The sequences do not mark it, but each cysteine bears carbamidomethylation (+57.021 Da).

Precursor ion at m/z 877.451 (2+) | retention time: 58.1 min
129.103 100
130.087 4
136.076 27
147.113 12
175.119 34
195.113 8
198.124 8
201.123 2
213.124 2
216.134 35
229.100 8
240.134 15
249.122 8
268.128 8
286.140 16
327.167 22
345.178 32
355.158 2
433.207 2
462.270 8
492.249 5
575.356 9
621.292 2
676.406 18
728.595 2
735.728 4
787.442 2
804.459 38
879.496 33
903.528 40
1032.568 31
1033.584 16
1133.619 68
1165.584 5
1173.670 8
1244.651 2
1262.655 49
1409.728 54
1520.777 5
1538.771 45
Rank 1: SKEFETEVQTLSSIR
Certainty: 99%
Chemical formula: C75H124N20O28
Intensity explained: 64%
Precursor neutral mass: 1752.887 Da
Residues whose order the peaks leave open: S1-K2, S12-I14
Fragment assignments: 175.119 y1; 198.124 b2-H2O; 201.123 internal-LS; 216.134 b2; 327.167 b3-H2O; 345.178 b3; 462.270 y4; 492.249 b4; 575.356 y5; 621.292 b5; 676.406 y6; 787.442 y7-NH3; 804.459 y7; 903.528 y8; 1032.568 y9; 1133.619 y10; 1244.651 y11-H2O; 1262.655 y11; 1409.728 y12; 1520.777 y13-H2O; 1538.771 y13

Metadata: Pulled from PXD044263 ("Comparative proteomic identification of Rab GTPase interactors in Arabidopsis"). Sampled organism(s): Arabidopsis thaliana. Sample conditions: strain: Col-0; material: roots; treatment: naphthyl acetic acid; dose: 5 µM; time: 3 days after treatment (17 days growth); medium: 0.3x Murashige and Skoog, 1% sucrose, liquid; extract: anti-GFP co-immunoprecipitation of crosslinked microsomes. Protease: trypsin. What were the spectra measured on? Q Exactive.